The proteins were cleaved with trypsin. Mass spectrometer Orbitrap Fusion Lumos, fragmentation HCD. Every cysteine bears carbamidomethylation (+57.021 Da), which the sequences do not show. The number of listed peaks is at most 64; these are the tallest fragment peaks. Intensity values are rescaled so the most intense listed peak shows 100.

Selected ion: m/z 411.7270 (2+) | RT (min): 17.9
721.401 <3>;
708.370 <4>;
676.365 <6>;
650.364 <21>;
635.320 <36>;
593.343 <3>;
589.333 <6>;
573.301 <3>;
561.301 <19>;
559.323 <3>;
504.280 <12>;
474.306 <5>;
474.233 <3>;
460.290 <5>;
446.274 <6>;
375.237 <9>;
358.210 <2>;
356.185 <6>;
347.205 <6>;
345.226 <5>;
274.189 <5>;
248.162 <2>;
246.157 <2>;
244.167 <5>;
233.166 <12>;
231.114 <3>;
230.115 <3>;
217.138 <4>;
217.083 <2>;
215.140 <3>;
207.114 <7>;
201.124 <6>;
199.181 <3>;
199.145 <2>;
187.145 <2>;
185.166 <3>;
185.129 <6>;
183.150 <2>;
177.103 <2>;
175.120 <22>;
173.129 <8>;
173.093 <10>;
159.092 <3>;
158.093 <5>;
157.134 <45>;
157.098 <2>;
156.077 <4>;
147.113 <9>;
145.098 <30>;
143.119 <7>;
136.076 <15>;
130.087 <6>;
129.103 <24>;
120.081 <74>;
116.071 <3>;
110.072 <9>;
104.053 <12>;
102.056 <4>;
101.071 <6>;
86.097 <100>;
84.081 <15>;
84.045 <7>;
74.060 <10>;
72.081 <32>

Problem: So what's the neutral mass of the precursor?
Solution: Neutral mass: 821.439 Da; formula: (m/z − 1.00728) × 2.

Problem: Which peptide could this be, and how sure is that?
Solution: TAGFTGLR (prob. 0.99)

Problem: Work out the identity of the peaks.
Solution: 175.120 is y1 +R | 345.226 is y3 +GL | 446.274 is y4 +T | 593.343 is y5 +F | 650.364 is y6 +G | 721.401 is y7 +A | 173.093 is b2 +TA | 230.115 is b3 +G | 158.093 is y1-NH3 | 74.060 is a1 | 145.098 is a2 | 86.097 is imm. L/I | 120.081 is imm. F

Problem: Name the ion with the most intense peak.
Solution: m/z 86.097 represents imm. L/I, namely the immonium ion of leucine or isoleucine.

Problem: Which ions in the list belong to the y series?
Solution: y1, y3, y4, y5, y6 and y7.

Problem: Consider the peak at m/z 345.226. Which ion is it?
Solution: Identity of m/z 345.226: y3 - the last 3 residues (GLR), charge 1+.

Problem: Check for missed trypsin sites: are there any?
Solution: Count: 0.